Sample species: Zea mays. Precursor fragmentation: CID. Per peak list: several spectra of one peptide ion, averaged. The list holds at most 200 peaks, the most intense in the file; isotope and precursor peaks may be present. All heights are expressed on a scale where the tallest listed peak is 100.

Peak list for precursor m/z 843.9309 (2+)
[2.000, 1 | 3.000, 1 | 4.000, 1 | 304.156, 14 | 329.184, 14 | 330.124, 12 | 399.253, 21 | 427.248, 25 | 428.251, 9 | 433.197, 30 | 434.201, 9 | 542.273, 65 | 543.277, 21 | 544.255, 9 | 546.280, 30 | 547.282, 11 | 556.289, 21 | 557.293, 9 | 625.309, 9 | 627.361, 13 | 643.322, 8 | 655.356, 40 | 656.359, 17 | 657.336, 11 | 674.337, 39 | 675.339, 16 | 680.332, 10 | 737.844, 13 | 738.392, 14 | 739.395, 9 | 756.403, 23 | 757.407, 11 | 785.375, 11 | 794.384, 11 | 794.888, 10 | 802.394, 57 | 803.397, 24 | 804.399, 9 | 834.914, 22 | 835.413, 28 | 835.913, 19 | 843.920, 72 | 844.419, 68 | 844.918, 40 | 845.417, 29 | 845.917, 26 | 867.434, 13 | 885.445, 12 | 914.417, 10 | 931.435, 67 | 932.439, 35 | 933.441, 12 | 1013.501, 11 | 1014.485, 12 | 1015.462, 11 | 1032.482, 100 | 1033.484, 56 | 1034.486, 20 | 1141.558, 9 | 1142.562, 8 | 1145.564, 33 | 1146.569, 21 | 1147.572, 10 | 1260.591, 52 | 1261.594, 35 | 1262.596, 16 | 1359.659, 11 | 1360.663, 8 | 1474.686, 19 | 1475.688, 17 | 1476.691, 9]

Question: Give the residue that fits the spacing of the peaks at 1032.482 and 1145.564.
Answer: gap=113.082; residue=leucine or isoleucine (L/I); residue mass=113.084

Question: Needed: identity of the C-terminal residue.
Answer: The residue is arginine (R).

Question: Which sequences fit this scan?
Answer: VIDVDLTEQQLEER
Probability correct: 99%

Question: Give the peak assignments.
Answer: 304.156 y2 +ER; 433.197 y3 +E; 546.280 y4 +L; 674.337 y5 +Q; 802.394 y6 +Q; 931.435 y7 +E; 1032.482 y8 +T; 1145.564 y9 +L; 1260.591 y10 +D; 1359.659 y11 +V; 680.332 y11 2+; 1474.686 y12 +D; 737.844 y12 2+; 794.384 y13 2+ +I; 427.248 b4; 542.273 b5 +D; 655.356 b6 +L; 756.403 b7 +T; 885.445 b8 +E; 1013.501 b9 +Q; 1141.558 b10 +Q; 785.375 y6-NH3; 914.417 y7-NH3; 1015.462 y8-NH3; 738.392 b7-H2O; 867.434 b8-H2O; 399.253 a4; 627.361 a6; 834.914 parent-H2O 2+; 835.413 parent-NH3 2+; 843.920 parent 2+; 330.124 int DVD; 428.251 b4 isotope; 434.201 y3 isotope; 543.277 b5 isotope; 547.282 y4 isotope; 656.359 b6 isotope; 675.339 y5 isotope; 739.395 b7-H2O isotope; 757.407 b7 isotope; 794.888 y13 2+ isotope; 803.397 y6 isotope; 804.399 y6 2nd isotope; 835.913 parent-NH3 2+ isotope; 844.419 parent 2+ isotope; 844.918 parent 2+ 2nd isotope; 845.417 parent 2+ 3rd isotope; 932.439 y7 isotope; 933.441 y7 2nd isotope; 1033.484 y8 isotope; 1034.486 y8 2nd isotope; 1142.562 b10 isotope; 1146.569 y9 isotope; 1147.572 y9 2nd isotope; 1261.594 y10 isotope; 1262.596 y10 2nd isotope; 1360.663 y11 isotope; 1475.688 y12 isotope; 1476.691 y12 2nd isotope

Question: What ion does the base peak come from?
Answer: Identity of m/z 1032.482: y8 - the last 8 residues (TEQQLEER), charge 1+.

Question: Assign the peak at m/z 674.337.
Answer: For m/z 674.337, the assignment is y5: the last 5 residues (QLEER), charge 1+.